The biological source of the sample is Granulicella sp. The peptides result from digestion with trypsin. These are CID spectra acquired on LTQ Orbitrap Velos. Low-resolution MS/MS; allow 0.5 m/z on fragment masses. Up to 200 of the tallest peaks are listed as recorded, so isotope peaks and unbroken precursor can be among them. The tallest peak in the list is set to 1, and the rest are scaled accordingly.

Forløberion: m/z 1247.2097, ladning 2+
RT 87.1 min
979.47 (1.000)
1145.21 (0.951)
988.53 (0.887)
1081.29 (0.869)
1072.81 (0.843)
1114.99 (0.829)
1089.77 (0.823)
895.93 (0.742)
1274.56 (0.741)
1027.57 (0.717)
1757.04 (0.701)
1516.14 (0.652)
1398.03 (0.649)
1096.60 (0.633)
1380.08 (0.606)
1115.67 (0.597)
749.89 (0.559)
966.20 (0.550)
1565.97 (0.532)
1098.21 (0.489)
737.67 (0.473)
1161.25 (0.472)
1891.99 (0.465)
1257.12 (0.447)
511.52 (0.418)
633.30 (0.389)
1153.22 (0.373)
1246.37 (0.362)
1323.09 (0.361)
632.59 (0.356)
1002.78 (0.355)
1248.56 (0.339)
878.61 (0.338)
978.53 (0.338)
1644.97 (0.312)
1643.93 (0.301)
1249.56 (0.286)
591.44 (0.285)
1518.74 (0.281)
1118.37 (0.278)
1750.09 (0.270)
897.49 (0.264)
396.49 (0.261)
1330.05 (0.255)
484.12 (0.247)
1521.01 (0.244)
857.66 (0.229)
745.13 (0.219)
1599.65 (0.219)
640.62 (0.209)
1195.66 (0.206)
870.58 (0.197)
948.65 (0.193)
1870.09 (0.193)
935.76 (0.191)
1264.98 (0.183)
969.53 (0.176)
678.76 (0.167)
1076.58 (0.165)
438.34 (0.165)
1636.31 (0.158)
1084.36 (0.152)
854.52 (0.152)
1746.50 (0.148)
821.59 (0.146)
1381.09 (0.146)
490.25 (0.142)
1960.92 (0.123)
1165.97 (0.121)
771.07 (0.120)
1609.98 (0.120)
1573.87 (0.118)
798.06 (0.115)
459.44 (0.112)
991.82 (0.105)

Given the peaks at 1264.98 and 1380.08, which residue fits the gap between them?
That is a gap of 115.10, so it matches aspartate (D) (residue mass 115.03).

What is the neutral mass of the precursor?
2492.405 Da, from (m/z − 1.00728) × 2.

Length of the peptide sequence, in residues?
The peptide is 24 residues long.

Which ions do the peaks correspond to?
459.44 = y4 | 511.52 = b5 | 737.67 = b7 | 857.66 = y8 | 935.76 = y18²⁺ | 1114.99 = y11 | 1161.25 = y22²⁺ | 1165.97 = b11 | 1264.98 = b12 | 1380.08 = b13 | 1381.09 = b13 isotope | 1565.97 = b15 | 1643.93 = y16 | 1644.97 = y16 isotope | 1750.09 = b17 | 1757.04 = y17 | 1870.09 = y18

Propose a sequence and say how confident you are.
1) TAKPLIIIAEDVDGEALATLVVNK | 0.99